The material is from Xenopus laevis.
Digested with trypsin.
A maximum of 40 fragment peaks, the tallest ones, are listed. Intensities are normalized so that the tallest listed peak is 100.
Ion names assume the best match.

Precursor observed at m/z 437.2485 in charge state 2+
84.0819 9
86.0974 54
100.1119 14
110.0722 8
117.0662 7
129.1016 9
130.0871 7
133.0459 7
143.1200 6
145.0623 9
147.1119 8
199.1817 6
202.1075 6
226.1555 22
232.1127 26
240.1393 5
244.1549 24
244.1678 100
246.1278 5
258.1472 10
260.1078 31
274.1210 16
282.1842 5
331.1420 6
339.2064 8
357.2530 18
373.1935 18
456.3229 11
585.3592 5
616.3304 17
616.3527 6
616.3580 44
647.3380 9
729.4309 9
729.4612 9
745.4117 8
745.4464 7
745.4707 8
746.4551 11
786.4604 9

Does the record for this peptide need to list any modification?
Yes, specifically carbamidomethylation on C4.

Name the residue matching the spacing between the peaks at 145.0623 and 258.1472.
The residue mass of leucine or isoleucine (L/I) is 113.0841, which matches the gap of 113.0849.

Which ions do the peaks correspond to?
84.0819 → imm(K-17)
86.0974 → imm(L/I)
117.0662 → a2
129.1016 → y1-18
130.0871 → y1-17
133.0459 → imm(C(cam))
145.0623 → b2
147.1119 → y1
226.1555 → y2-18
232.1127 → C[+57.0215]V-28 internal
240.1393 → b3-18
244.1678 → y2
246.1278 → LC[+57.0215]-28 internal
258.1472 → b3
260.1078 → C[+57.0215]V internal
274.1210 → LC[+57.0215] internal
331.1420 → GLC[+57.0215] internal
357.2530 → y3
373.1935 → LC[+57.0215]V internal
456.3229 → y4
616.3527 → y5
786.4604 → y7

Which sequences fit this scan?
- SGLC[+57.0215]VLPK, probability 0.99